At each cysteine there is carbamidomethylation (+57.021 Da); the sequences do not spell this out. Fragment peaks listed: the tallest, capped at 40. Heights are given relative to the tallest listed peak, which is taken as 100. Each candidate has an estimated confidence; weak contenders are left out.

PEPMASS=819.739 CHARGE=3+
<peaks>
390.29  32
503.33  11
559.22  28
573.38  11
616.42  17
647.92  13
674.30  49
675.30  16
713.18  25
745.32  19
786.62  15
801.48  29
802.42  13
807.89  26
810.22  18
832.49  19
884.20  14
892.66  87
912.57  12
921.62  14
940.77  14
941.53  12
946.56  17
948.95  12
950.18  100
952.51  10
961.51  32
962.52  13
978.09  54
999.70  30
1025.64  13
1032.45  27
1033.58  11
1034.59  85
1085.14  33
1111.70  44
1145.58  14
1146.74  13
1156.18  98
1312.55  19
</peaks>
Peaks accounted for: y4 at 390.29, y5 at 503.33, y6 at 616.42, y7 at 745.32, y8 at 832.49, y9 at 961.51, y10 at 1032.45, y11 at 1145.58, y11²⁺ at 573.38, y17²⁺ at 892.66, y18²⁺ at 950.18, y19²⁺ at 999.70, b5 at 559.22, b6 at 674.30, b12 at 1312.55, b17²⁺ at 921.62, b18²⁺ at 978.09, b19²⁺ at 1034.59, b20²⁺ at 1085.14, b22²⁺ at 1156.18, b12-H2O²⁺ at 647.92, b17-H2O²⁺ at 912.57, b19-H2O²⁺ at 1025.64, b21-H2O²⁺ at 1111.70, b13²⁺ or y14-H2O²⁺ at 713.18, b6 isotope at 675.30, y9 isotope at 962.52, y10 isotope at 1033.58
ID: GTDWVDPEDPTVIAESELLTAAK
Probability correct: 99%
Modified residues: none
Theoretical neutral mass: 2456.1959 Da
Cleavages seen: 13 of 22
Measured neutral mass: 2456.195 Da
Residues the ladder does not order: G1-W4, P7-V12

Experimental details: organism=Magallana gigas. Conditions of this sample: material: gill mitochondria; extract: phosphoprotein-enriched mitochondrial proteins. Proteins were cut into peptides with trypsin. Fragment tolerance: 0.5 m/z.